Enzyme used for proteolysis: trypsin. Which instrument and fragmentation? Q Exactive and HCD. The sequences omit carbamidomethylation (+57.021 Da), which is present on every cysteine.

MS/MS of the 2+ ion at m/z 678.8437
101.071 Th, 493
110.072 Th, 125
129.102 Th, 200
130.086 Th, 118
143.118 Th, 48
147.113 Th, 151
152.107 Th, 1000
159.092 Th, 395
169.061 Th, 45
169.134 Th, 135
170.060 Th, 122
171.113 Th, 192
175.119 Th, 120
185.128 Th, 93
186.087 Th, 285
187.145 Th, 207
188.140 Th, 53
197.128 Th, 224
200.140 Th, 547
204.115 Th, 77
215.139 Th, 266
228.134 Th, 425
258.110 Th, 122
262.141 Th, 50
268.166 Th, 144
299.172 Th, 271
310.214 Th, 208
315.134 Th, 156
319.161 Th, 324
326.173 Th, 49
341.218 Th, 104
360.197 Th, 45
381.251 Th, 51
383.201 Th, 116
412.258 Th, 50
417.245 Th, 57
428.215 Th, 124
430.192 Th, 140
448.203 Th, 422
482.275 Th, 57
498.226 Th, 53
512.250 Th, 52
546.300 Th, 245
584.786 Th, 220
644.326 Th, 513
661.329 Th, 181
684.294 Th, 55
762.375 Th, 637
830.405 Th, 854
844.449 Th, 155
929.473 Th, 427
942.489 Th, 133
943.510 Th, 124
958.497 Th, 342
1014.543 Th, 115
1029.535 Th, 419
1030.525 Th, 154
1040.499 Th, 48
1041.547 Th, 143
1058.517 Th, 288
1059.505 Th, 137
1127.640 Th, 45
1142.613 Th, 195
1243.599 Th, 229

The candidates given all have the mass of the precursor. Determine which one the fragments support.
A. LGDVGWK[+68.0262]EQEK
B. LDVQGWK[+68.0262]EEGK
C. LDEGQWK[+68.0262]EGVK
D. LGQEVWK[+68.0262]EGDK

D
Ion matches (b and y): 3 for A, 2 for B, 3 for C and 12 for D.

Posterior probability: 99%
Assignments:
147.113	y1
262.141	y2
319.161	y3
448.203	y4
644.326	y5
830.405	y6
929.473	y7
1058.517	y8
1243.599	y10
171.113	b2
299.172	b3
428.215	b4
129.102	y1-18
130.086	y1-17
430.192	y4-18
1040.499	y8-18
584.786	y9-18(2+)
143.118	a2
482.275	int VWK[+68.0262]
512.250	int WK[+68.0262]E
101.071	imm(Q)
159.092	imm(W)